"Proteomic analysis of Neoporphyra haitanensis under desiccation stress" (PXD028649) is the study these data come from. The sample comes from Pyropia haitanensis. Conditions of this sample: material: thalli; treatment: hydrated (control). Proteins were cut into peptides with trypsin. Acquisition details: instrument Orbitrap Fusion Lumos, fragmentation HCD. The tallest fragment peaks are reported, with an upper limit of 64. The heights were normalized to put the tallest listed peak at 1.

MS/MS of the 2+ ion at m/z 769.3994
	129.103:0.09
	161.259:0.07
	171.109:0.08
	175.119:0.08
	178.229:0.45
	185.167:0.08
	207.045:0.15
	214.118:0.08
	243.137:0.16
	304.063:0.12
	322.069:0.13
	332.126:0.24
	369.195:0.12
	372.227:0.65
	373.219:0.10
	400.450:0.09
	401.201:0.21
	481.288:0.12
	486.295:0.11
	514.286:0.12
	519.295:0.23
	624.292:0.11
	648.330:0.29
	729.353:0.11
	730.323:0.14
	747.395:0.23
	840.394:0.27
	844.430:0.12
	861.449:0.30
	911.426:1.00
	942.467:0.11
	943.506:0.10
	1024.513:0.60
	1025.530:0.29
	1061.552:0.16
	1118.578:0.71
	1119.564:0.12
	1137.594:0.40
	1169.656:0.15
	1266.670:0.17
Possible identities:
1. TGIELIASENFTSR (0.90)
Modifications: none; Molecular formula: C66H108N18O24; Precursor mass error: +3.8 ppm; Intensity explained: 33%; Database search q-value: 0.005; Source protein: Uncharacterized protein (I4F81_002660, A0ACC3BQ44); Stretches of unproven order: T1-E4, S8-S13
Fragment ions: 175.12 y1, 840.39 y7, 911.43 y8, 1024.51 y9, 1137.59 y10, 401.20 b4, 514.29 b5, 1119.56 y10-18, 486.30 a5